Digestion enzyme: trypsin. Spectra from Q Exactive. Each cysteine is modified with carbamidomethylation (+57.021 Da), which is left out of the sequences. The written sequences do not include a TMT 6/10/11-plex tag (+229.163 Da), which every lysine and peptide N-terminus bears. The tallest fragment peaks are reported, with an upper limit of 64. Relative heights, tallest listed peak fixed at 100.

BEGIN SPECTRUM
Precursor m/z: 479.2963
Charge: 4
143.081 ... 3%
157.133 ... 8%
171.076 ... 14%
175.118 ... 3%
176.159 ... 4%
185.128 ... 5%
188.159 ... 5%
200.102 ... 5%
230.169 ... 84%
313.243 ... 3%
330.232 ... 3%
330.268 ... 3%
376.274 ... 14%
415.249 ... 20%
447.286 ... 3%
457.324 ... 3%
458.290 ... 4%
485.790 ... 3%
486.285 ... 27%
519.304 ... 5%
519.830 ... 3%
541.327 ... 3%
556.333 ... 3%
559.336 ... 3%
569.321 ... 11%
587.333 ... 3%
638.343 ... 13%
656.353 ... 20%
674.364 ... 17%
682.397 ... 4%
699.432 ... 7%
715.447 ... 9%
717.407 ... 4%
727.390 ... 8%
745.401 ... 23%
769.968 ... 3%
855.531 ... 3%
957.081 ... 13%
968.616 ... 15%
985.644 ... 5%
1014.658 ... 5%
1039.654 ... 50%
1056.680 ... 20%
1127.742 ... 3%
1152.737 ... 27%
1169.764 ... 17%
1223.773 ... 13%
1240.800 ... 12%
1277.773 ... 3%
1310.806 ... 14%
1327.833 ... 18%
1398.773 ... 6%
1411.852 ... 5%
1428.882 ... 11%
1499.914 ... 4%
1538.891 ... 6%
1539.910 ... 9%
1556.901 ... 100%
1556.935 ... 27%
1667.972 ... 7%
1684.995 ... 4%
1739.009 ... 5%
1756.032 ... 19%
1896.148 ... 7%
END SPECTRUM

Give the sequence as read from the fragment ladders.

The 4+ precursor ion, m/z 479.2963, has neutral mass 1913.156 Da.

Series: y; read from: C-terminus; start: water plus a proton (19.018):
y1 376.274: +357.256 = K(+229.16)
y 985.644: +609.370 = a gap, left open
y 1056.680: +71.036 = A
y 1169.764: +113.084 = L/I
y 1240.800: +71.036 = A
y 1327.833: +87.033 = S
y 1428.882: +101.049 = T
y 1499.914: +71.032 = A
y 1556.935: +57.021 = G
Step from the final y ion to the whole peptide (MH+): 357.23 = Q with the terminal +229.16

Stepping through the b ions from the N-terminus, beginning from a proton (1.007):
b2 415.249: +414.242 = maybe A + N, or G + Q, after taking off the terminal +229.16; order not shown
b3 486.285: +71.036 = A
b4 587.333: +101.048 = T
b5 674.364: +87.031 = S
b6 745.401: +71.037 = A
b 1538.891: +793.490 = a gap, left open
The last b ion falls 357.26 short of MH+ minus water, which corresponds to K(+229.16)

These singly charged ions give only part of the sequence: QGATSALA<609.370>K. Any L could be I.

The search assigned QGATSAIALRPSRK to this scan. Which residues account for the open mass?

LRPSR accounts for the 609.370 gap (calc. 609.371).
Total: 1913.158 Da calculated, 1913.156 Da from the precursor.

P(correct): 99%
Annotation: [(376.274, "y1"), (985.644, "y6"), (1056.680, "y7"), (1169.764, "y8"), (1240.800, "y9"), (1327.833, "y10"), (1428.882, "y11"), (1499.914, "y12"), (1556.935, "y13"), (415.249, "b2"), (486.285, "b3"), (587.333, "b4"), (674.364, "b5"), (745.401, "b6"), (1538.891, "b13"), (699.432, "y4-NH3"), (855.531, "y5-NH3"), (968.616, "y6-NH3"), (1039.654, "y7-NH3"), (1152.737, "y8-NH3"), (1223.773, "y9-NH3"), (1310.806, "y10-NH3"), (1411.852, "y11-NH3"), (1539.910, "y13-NH3"), (769.968, "y13-H2O²⁺"), (569.321, "b4-H2O"), (656.353, "b5-H2O"), (727.390, "b6-H2O"), (330.232, "a1"), (458.290, "a3"), (559.336, "a4"), (717.407, "a6"), (157.133, "int(AI-CO)"), (185.128, "int(AI)"), (230.169, "intact tag")]